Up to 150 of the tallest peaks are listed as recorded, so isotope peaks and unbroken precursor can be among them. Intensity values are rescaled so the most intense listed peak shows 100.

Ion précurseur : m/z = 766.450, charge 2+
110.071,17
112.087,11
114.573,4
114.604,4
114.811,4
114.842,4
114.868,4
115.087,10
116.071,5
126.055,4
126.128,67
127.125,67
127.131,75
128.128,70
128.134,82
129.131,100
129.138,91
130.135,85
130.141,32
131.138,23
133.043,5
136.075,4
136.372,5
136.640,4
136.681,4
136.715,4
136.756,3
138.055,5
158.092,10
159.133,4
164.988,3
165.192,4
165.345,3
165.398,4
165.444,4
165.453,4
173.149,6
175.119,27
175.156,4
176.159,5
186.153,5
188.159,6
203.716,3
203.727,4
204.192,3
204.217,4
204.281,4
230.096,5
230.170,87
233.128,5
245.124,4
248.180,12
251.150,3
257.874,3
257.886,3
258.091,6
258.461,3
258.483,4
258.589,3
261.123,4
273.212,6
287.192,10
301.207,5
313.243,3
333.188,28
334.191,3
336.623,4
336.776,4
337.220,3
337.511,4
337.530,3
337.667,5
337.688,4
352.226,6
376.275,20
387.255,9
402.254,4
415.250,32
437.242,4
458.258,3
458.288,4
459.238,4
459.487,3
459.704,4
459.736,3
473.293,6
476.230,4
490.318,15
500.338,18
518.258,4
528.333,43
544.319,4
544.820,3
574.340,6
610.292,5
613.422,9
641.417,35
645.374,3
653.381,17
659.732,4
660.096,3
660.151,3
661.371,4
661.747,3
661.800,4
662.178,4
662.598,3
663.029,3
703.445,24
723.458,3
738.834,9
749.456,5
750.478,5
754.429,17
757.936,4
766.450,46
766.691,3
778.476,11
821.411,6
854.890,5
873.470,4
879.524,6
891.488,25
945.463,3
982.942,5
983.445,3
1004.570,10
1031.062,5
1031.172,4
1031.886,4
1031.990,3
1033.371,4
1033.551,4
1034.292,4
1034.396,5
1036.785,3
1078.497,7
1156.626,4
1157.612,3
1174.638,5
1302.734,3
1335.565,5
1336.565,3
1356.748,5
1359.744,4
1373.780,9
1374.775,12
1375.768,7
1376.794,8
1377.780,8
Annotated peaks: y(1) +K(tmt) = 376.275, y(2) +N = 490.318, y(3) +Y = 653.381, y(4) +T = 754.429, y(5) +H = 891.488, y(6) +I = 1004.570, b(1) +(tmt)-G = 287.192, b(2) +Q = 415.250, b(3) +L = 528.333, b(4) +I = 641.417, b(5) +H = 778.476, b(6) +T = 879.524, b(8) +YN = 1156.626, y(2)-NH3 = 473.293, y(5)-H2O = 873.470, y(5)-H2O^2 = 437.242, a(2) = 387.255, a(3) = 500.338, a(4) = 613.422, a(5) = 750.478, p-NH3^2 = 757.936, p^2 = 766.450, imm H = 110.071, imm Y = 136.075, cleaved tag = 230.170, reporter = 126.128, reporter = 127.125, reporter = 127.131, reporter = 128.128, reporter = 128.134, reporter = 129.131, reporter = 129.138, reporter = 130.135, reporter = 130.141, reporter = 131.138
Top candidate: (tmt)-GQLIHTYNK(tmt) (99%)
Molecular formula: C64[13C]8H116N16[15N]2O18
Matched intensity: 66%
Taxon: Mus musculus
Neutral mass: 1530.885 Da
Order not shown by the fragments: none

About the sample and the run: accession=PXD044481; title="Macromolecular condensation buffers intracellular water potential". The sample under study is from Mus musculus. Sample details: material: primary lung fibroblasts; tmt channels: control, hypoosmotic, hyperosmotic, low temperature, high temperature (duplicates) mixed in one run. Proteins were cut into peptides with trypsin. Fragment spectra were generated by HCD and measured on Q Exactive.